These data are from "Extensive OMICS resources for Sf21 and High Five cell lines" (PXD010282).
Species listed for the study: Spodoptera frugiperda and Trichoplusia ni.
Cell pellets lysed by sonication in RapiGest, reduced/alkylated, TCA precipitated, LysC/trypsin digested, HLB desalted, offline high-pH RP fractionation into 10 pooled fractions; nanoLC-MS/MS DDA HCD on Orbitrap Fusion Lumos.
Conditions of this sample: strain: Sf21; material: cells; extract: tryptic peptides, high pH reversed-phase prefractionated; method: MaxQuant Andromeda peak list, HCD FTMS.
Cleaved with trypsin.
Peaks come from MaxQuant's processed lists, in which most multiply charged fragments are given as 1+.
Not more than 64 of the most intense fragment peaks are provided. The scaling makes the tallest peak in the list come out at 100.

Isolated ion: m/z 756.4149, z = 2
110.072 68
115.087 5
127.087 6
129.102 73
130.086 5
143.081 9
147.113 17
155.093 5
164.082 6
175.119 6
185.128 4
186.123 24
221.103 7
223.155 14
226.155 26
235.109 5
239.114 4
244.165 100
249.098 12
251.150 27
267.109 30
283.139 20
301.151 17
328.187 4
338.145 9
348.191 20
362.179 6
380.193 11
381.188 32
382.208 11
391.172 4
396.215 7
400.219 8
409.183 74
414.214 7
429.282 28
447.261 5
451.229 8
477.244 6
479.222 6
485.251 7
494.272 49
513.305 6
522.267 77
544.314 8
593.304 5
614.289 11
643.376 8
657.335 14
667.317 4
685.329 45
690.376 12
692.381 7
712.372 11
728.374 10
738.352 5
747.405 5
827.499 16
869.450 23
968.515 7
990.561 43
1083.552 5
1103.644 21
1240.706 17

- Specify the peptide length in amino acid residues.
  It contains 14 residues.

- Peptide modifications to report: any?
  No, nothing to report.

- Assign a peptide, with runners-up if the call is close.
  AAEHLYAIVDGKPK (0.99)

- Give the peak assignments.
  110.072 [imm H], 115.087 [a2], 129.102 [y1-H2O], 130.086 [y1-NH3], 143.081 [b2], 147.113 [y1], 185.128 [int. AI], 186.123 [int. GK], 223.155 [int. HL-CO], 226.155 [y2-H2O], 235.109 [int. YA], 239.114 [int. EH-CO], 244.165 [y2], 249.098 [int. EH-H2O], 251.150 [int. HL], 267.109 [int. EH], 301.151 [int. DGK], 328.187 [int. IVD], 338.145 [int. AEH], 348.191 [int. LYA], 380.193 [int. EHL], 381.188 [a4], 391.172 [b4-H2O], 400.219 [int. VDGK], 409.183 [b4], 414.214 [int. HLY], 429.282 [y4], 447.261 [int. YAIV], 451.229 [int. AEHL], 485.251 [int. HLYA], 494.272 [a5], 522.267 [b5], 544.314 [y5], 643.376 [y6], 657.335 [a6], 667.317 [b6-H2O], 685.329 [b6], 738.352 [b7-H2O], 747.405 [prec-H2O++], 827.499 [y8], 869.450 [b8], 968.515 [b9], 990.561 [y9], 1083.552 [b10], 1103.644 [y10], 1240.706 [y11]

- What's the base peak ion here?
  You are looking at y2 at m/z 244.165, which corresponds to the last 2 residues (PK), charge 1+.